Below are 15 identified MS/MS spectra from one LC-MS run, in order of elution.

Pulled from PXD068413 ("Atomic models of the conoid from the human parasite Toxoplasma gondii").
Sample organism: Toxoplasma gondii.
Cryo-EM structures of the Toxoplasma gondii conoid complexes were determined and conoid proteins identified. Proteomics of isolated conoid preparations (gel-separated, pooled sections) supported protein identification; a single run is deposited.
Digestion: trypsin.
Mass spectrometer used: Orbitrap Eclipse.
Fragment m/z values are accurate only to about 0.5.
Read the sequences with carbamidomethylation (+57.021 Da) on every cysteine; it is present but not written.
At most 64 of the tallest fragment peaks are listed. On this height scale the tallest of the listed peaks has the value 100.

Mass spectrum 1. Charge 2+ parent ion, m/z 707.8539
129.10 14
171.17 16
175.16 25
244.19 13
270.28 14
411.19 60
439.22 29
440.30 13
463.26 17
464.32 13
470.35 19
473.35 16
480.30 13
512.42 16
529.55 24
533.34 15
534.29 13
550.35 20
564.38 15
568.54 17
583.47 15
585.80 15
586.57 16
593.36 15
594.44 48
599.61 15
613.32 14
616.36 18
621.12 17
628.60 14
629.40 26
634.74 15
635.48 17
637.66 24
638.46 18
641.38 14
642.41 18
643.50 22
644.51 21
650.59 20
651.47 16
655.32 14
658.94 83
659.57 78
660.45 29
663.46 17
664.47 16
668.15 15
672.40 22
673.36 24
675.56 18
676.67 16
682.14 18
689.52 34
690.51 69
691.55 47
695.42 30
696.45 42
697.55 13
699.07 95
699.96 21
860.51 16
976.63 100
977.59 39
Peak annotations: y1-H2O (129.10) | a2 (171.17) | b3 (270.28) | y9++ (480.30) | y5 (629.40) | parent-H2O++ (699.07) | y8 (860.51)
Putative peptide: VVAGEVGSSTM[Oxidation]PHK
How sure: 0.90
Monoisotopic mass: 1413.6922 Da
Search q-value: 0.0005
Taxon: Toxoplasma gondii

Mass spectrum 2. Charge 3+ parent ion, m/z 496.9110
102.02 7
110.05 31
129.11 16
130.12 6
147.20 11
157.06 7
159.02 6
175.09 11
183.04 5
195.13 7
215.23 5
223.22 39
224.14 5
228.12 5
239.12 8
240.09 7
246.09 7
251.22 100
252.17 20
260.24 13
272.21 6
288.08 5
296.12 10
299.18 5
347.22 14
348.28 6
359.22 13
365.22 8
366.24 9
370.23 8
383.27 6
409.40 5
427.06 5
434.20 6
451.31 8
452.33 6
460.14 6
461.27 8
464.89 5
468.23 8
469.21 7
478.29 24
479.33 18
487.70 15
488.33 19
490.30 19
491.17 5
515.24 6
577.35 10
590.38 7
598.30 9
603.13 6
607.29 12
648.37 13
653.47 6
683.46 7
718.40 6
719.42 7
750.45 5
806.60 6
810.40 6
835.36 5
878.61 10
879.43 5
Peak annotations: y1-H2O (129.11) | y1 (147.20) | y2 (260.24) | y6++ or a3 (359.22) | b3-NH3 (370.23) | y8++ (487.70) | y4 (490.30) | y4 isotope (491.17) | b4 (515.24)
Putative peptide: QEEKQENIDDLK
How sure: 0.98
Monoisotopic mass: 1487.7104 Da
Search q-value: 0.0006
Taxon: Toxoplasma gondii

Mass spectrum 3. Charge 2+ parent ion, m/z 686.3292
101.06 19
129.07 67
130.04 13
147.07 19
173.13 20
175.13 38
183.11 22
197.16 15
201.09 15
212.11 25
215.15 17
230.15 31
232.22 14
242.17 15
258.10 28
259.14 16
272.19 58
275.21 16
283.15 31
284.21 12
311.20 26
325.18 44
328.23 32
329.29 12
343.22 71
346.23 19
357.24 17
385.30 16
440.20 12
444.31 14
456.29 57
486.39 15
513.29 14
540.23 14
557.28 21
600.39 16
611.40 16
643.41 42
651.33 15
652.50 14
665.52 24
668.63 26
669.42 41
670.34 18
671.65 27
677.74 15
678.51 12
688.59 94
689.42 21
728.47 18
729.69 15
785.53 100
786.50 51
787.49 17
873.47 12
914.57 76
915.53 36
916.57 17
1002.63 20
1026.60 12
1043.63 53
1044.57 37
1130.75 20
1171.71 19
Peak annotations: a2 (173.13) | y1 (175.13) | b2-H2O (183.11) | b2 (201.09) | a3 (230.15) | b3 (258.10) | y2 (272.19) | b4-H2O (311.20) | y3 (385.30) | b5-H2O (440.20) | y4 (486.39) | y5 (600.39) | y6 (671.65) | parent-H2O++ (677.74) | y7 (728.47) | y8 (785.53) | y8 isotope (786.50) | y9 (914.57) | y9 isotope (915.53) | y10-NH3 (1026.60) | y10 (1043.63) | y10 isotope (1044.57) | y12 (1171.71)
Putative peptide: EAGAEEGGANTLPR
How sure: 0.99
Monoisotopic mass: 1370.6426 Da
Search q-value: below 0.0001
Taxon: Toxoplasma gondii

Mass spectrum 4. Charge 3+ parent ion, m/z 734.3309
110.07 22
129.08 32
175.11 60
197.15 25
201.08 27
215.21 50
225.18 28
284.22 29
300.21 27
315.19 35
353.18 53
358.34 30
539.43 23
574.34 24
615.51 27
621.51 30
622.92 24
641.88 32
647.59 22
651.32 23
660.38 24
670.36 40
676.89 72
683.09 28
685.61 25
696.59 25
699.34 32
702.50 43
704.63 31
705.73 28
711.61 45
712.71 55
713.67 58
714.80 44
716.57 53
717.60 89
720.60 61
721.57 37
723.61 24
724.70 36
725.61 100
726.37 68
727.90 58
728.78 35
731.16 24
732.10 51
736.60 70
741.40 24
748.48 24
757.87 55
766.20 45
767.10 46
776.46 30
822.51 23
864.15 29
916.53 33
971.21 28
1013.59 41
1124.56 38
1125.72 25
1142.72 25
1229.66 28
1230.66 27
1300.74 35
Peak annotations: imm. H (110.07) | y1-H2O (129.08) | a2 (215.21) | b2-H2O (225.18) | y2 (284.22) | b3-H2O (353.18) | y11++ (615.51) | b6 (670.36) | y13++ (731.16) | b7 (741.40) | y14++ (766.20) | y18-H2O++ (971.21) | y9 (1013.59) | y10 (1142.72) | y11 (1229.66) | y11 isotope (1230.66) | y12 (1300.74)
Putative peptide: ELQADIACASESGNNDEIHK
How sure: 0.90
Monoisotopic mass: 2199.9702 Da
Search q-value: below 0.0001
Taxon: Toxoplasma gondii

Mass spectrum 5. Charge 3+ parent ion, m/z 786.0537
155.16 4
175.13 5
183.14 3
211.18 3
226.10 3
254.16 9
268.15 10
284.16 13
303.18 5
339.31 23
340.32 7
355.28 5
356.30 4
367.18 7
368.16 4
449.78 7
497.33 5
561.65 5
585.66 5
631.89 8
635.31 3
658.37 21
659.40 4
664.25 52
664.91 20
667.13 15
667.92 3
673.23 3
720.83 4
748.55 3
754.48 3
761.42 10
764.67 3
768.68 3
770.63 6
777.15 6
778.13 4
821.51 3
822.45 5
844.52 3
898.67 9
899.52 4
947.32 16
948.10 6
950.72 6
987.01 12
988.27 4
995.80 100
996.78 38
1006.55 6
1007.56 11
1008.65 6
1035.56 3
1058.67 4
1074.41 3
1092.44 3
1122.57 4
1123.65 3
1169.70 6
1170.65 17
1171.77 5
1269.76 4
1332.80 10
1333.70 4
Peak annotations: y1 (175.13) | a2 (183.14) | b2 (211.18) | b3 (268.15) | y2 (303.18) | a4 (339.31) | b4 (367.18) | y8++ (449.78) | y17+++ (631.89) | y18+++ (664.25) | y12++ (667.13) | y7 (761.42) | y16++ or y8 (898.67) | y17++ (947.32) | y18++ (995.80) | b10-H2O (1006.55) | b10-NH3 (1007.56) | b10-NH3 isotope (1008.65) | y9 (1035.56) | y10 (1122.57) | y10 isotope (1123.65) | y12 (1332.80) | y12 isotope (1333.70)
Putative peptide: LPGVPPYANDPISHHGGSQEQR
How sure: 0.99
Monoisotopic mass: 2355.1356 Da
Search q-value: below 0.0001
Taxon: Toxoplasma gondii

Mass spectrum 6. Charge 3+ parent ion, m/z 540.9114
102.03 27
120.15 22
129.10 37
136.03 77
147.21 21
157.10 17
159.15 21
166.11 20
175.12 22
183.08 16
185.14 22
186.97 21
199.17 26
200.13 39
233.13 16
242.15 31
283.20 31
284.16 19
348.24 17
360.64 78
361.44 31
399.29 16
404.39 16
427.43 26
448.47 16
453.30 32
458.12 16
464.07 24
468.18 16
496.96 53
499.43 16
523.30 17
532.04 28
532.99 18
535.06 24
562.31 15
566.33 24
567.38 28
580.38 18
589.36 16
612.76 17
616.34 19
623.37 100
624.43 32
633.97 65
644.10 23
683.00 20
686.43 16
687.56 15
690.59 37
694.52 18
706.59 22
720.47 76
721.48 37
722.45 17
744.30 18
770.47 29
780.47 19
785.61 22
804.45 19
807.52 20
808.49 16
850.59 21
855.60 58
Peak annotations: imm. Y (136.03) | y1 (175.12) | b2-H2O (233.13) | y7++ (404.39) | y3 (453.30) | parent-H2O+++ (535.06) | y4 (566.33) | b5-H2O (580.38) | y5 (623.37) | y5 isotope (624.43) | y6 (720.47) | y6 isotope (721.48) | y7 (807.52)
Putative peptide: YSSPYSESPGIYDR
How sure: 0.90
Monoisotopic mass: 1619.7104 Da
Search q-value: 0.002
Taxon: Toxoplasma gondii

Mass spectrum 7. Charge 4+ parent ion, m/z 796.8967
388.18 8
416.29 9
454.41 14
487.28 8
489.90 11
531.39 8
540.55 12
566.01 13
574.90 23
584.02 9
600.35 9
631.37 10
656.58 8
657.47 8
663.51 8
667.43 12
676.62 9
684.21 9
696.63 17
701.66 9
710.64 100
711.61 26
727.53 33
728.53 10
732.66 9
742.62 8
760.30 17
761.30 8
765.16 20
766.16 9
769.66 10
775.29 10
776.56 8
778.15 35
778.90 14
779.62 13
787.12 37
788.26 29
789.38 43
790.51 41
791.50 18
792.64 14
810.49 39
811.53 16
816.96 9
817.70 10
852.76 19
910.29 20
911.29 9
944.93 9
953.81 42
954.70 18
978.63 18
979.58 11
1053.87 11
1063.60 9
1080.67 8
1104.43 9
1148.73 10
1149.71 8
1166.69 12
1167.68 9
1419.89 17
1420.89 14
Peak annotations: y4 (416.29) | b4 (454.41) | b10++ (489.90) | b11++ (540.55) | b12++ (584.02) | b14++ (684.21) | y14++ (710.64) | y7 (727.53) | y7 isotope (728.53) | y23+++ or y15++ (760.30) | b8 (810.49) | b8 isotope (811.53) | y16++ (816.96) | y17++ or b26+++ (852.76) | y18++ (910.29) | y19++ (953.81) | b10 (978.63) | y9 (979.58) | y21++ (1053.87) | y10-NH3 (1063.60) | y10 (1080.67) | y22++ (1104.43) | b12-H2O (1148.73) | b12 (1166.69) | b12 isotope (1167.68) | y14 (1419.89) | y14 isotope (1420.89)
Putative peptide: VRPTGPSDPATSLSDANVPNAGTHDPTISPGR
How sure: 0.99
Monoisotopic mass: 3183.5545 Da
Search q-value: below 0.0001
Taxon: Toxoplasma gondii

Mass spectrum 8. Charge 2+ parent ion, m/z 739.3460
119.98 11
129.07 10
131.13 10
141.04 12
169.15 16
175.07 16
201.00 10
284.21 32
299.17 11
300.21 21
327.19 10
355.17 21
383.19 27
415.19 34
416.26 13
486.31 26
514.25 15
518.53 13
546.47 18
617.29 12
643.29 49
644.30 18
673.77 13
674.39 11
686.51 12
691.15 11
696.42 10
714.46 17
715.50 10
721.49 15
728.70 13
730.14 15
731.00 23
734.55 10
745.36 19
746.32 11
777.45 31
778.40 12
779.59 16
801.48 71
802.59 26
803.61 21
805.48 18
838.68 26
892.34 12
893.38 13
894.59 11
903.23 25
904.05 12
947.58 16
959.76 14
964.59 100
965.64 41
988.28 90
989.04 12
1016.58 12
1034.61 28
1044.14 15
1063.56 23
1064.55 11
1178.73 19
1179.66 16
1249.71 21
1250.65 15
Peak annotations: y1 (175.07) | a2 (201.00) | b3 (300.21) | b4 (415.19) | b4 isotope (416.26) | a5 (486.31) | b5 (514.25) | y5 (546.47) | y6 (643.29) | y6 isotope (644.30) | y7 (714.46) | y7 isotope (715.50) | y8 (801.48) | y8 isotope (802.59) | y9-NH3 (947.58) | y9 (964.59) | y9 isotope (965.64) | y10 (1063.56) | y10 isotope (1064.55) | y11 (1178.73) | y11 isotope (1179.66) | y12 (1249.71) | y12 isotope (1250.65)
Putative peptide: MPADVYSAPGGAWR
How sure: 0.99
Monoisotopic mass: 1476.6820 Da
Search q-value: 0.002
Taxon: Toxoplasma gondii

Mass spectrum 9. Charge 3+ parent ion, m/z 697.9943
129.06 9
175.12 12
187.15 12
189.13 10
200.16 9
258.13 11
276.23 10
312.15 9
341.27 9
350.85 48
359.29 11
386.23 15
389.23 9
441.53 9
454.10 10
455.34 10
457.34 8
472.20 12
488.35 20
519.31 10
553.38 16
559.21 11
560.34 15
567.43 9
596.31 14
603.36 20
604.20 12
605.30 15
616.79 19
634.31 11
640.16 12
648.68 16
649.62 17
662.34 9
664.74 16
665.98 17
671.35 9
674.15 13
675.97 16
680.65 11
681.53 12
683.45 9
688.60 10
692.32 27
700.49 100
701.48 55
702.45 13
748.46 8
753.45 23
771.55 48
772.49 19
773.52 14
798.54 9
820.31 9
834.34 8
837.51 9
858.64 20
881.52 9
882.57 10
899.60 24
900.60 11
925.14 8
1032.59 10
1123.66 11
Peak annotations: y1 (175.12) | b2 (189.13) | b3-H2O or y2-H2O (258.13) | y2 (276.23) | y6++ (350.85) | y7++ (386.23) | y3 (389.23) | y4 (488.35) | y5 (603.36) | b6 (605.30) | b7 (692.32) | y6 (700.49) | y6 isotope (701.48) | y7-H2O (753.45) | y7 (771.55) | y7 isotope (772.49) | y16++ (858.64) | y8-H2O (881.52) | y8 (899.60) | y8 isotope (900.60)
Putative peptide: TSSTLDSAEDDAQAPDVLTR
How sure: 0.99
Monoisotopic mass: 2090.9604 Da
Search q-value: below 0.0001
Taxon: Toxoplasma gondii

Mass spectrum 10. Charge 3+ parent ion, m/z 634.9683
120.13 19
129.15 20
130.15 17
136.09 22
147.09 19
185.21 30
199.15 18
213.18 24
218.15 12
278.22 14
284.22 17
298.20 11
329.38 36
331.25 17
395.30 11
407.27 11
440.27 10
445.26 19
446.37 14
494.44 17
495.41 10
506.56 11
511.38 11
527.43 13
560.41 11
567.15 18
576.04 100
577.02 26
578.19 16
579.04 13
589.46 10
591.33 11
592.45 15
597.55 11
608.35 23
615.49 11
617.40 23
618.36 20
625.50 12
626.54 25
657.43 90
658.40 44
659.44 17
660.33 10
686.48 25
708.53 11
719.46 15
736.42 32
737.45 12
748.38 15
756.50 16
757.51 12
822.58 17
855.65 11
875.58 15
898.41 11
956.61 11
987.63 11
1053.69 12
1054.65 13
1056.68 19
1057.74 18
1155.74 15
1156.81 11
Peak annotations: imm. F (120.13) | y1-H2O (129.15) | y1 (147.09) | y3 (407.27) | y9++ (494.44) | y5 (615.49) | y6 or y13++ (686.48) | b6 (748.38) | b15++ (822.58) | y9 (987.63) | y11 (1155.74) | y11 isotope (1156.81)
Putative peptide: ICEETDPADSVAAHFLK
How sure: 0.90
Monoisotopic mass: 1901.8829 Da
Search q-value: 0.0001
Taxon: Toxoplasma gondii

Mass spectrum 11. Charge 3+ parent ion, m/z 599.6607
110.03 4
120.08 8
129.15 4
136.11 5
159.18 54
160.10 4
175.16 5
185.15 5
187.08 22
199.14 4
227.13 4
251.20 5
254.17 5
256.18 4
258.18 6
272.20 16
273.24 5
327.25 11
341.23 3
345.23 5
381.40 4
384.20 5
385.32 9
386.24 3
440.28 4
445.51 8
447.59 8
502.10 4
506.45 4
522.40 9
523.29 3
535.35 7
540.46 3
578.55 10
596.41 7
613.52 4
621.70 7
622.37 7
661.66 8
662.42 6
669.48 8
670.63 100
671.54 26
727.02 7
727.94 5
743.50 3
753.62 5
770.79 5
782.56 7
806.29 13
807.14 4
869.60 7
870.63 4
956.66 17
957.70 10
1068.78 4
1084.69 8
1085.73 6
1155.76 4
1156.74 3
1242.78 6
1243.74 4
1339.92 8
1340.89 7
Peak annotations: imm. F (120.08) | a2 (159.18) | y1 (175.16) | b2 (187.08) | b3 (258.18) | y2 (272.20) | b4-H2O (327.25) | b4 (345.23) | y3 (385.32) | y3 isotope (386.24) | b5-H2O (440.28) | y4 (522.40) | y4 isotope (523.29) | y10++ (578.55) | y5 (669.48) | y12++ (670.63) | y13++ (727.02) | y6 (782.56) | y15++ (806.29) | y7 (869.60) | y7 isotope (870.63) | y8 (956.66) | y8 isotope (957.70) | y9 (1084.69) | y9 isotope (1085.73) | y10 (1155.76) | y10 isotope (1156.74) | y11 (1242.78) | y11 isotope (1243.74) | y12 (1339.92) | y12 isotope (1340.89)
Putative peptide: SVASLPSAQSSLFHLPR
How sure: 0.99
Monoisotopic mass: 1795.9581 Da
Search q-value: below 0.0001
Taxon: Toxoplasma gondii

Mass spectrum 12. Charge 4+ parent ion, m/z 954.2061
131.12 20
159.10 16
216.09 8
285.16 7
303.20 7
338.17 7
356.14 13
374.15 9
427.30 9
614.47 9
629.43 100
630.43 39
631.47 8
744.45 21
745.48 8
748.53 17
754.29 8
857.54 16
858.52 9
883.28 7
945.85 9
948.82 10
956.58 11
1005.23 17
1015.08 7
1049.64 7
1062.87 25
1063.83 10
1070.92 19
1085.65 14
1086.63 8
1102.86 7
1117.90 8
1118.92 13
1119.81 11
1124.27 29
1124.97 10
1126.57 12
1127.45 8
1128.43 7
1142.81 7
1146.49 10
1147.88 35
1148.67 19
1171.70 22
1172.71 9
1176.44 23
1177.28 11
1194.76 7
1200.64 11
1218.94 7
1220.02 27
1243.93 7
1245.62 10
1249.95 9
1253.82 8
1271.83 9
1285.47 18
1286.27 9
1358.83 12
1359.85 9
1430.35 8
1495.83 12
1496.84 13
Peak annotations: a2 (131.12) | b2 (159.10) | b3 (216.09) | b5-H2O (356.14) | b5 (374.15) | b6-H2O (427.30) | y5 (629.43) | y5 isotope (630.43) | y6 (744.45) | y6 isotope (745.48) | y13++ (748.53) | y7 (857.54) | y7 isotope (858.52) | y8 (956.58) | y18++ (1005.23) | y19++ or b32+++ (1062.87) | y30+++ (1070.92) | y9 (1085.65) | y9 isotope (1086.63) | y31+++ (1124.27) | b12 (1146.49) | y21++ (1147.88) | y33+++ or b35+++ (1171.70) | y22++ (1176.44) | y34+++ (1200.64) | b13 (1245.62) | y23++ (1249.95) | y11-H2O (1253.82) | y11 (1271.83) | y24++ (1285.47) | y12 (1358.83) | y12 isotope (1359.85) | y13 (1495.83) | y13 isotope (1496.84)
Putative peptide: SAGSAACSFGHIVAM[Oxidation]GGIDNSNVVHSSVEVLDPQTQR
How sure: 0.99
Monoisotopic mass: 3812.7846 Da
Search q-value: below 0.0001
Taxon: Toxoplasma gondii

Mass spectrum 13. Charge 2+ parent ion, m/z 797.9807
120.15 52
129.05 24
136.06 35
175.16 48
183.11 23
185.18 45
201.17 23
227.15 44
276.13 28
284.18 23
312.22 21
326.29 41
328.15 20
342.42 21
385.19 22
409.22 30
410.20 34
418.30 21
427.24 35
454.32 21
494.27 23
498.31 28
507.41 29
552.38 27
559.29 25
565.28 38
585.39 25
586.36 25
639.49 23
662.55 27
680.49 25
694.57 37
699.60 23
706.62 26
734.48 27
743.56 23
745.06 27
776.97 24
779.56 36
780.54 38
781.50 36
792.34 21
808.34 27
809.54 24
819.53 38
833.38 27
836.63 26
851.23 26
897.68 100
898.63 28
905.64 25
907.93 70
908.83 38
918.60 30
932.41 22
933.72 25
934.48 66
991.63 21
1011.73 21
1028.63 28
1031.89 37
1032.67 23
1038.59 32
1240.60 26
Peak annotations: y1 (175.16) | b2 (185.18) | b3 (284.18) | y4 (418.30) | b6 (585.39) | b7-H2O (680.49) | y7 (743.56) | y9 (897.68) | y9 isotope (898.63) | b10-H2O (933.72) | y12 (1240.60)
Putative peptide: LAVAETLPGVLLATAR
How sure: 0.90
Monoisotopic mass: 1593.9454 Da
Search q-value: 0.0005
Taxon: Toxoplasma gondii

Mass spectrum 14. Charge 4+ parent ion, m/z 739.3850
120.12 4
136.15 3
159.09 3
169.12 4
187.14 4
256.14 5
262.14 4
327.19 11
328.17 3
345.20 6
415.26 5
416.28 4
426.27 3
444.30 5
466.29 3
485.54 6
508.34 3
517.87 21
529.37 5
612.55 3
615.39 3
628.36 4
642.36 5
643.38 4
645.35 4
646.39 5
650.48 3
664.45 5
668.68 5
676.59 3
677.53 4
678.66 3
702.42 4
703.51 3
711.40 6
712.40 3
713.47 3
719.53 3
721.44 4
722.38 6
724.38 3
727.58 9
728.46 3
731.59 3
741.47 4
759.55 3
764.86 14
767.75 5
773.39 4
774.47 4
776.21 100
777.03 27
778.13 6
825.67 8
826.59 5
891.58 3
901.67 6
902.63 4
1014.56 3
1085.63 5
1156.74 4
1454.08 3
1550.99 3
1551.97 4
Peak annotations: imm. F (120.12) | imm. Y (136.15) | a2 (159.09) | b2-H2O (169.12) | b2 (187.14) | b3-H2O (256.14) | y2 (262.14) | b4-H2O (327.19) | b4 (345.20) | b5-H2O (426.27) | b5 (444.30) | y4 (508.34) | y15+++ (517.87) | y5-NH3 (628.36) | y5 (645.35) | b7-H2O (646.39) | b7 (664.45) | y6 (702.42) | y14++ (727.58) | y22+++ (764.86) | y7 (773.39) | y15++ (776.21) | y16++ (825.67) | y8 (901.67) | y8 isotope (902.63) | y9 (1014.56) | y10 (1085.63) | y11 (1156.74) | y15 (1550.99)
Putative peptide: DASAVGYPAVM[Oxidation]NLVPPSIAALQAGHVFSR
How sure: 0.99
Monoisotopic mass: 2953.5120 Da
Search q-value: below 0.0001
Taxon: Toxoplasma gondii

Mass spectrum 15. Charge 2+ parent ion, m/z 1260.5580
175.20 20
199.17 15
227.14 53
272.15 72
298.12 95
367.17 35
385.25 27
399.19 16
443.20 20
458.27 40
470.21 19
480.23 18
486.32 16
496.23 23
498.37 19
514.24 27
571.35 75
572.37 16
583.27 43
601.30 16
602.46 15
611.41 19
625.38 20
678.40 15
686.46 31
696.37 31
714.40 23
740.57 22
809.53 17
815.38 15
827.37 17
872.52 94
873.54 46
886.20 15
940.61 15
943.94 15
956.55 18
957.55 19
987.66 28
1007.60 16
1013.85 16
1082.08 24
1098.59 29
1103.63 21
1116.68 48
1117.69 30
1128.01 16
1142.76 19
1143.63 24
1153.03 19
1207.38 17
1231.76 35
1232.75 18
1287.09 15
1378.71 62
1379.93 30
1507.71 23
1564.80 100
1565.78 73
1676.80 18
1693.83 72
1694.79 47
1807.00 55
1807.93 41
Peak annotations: y1 (175.20) | b2-H2O (199.17) | y2 (272.15) | b4 (443.20) | y3 (458.27) | a5 (486.32) | b5-H2O (496.23) | b5 (514.24) | y4 (571.35) | y4 isotope (572.37) | b6-H2O (583.27) | b6 (601.30) | y5 (686.46) | b7-H2O (696.37) | b7 (714.40) | b8-H2O (809.53) | y6 (815.38) | b8 (827.37) | y7 (872.52) | y7 isotope (873.54) | b9 (956.55) | y8 (987.66) | y9-H2O (1098.59) | y9 (1116.68) | y9 isotope (1117.69) | b11 (1142.76) | y20-H2O++ (1143.63) | y10 (1231.76) | y10 isotope (1232.75) | y11 (1378.71) | y12 (1507.71) | y13 (1564.80) | y13 isotope (1565.78) | y14-NH3 (1676.80) | y14 (1693.83) | y14 isotope (1694.79) | y15 (1807.00) | y15 isotope (1807.93)
Putative peptide: DTPEASLLEGEFDEDGEDLWPR
How sure: 0.99
Monoisotopic mass: 2519.0976 Da
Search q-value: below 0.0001
Taxon: Toxoplasma gondii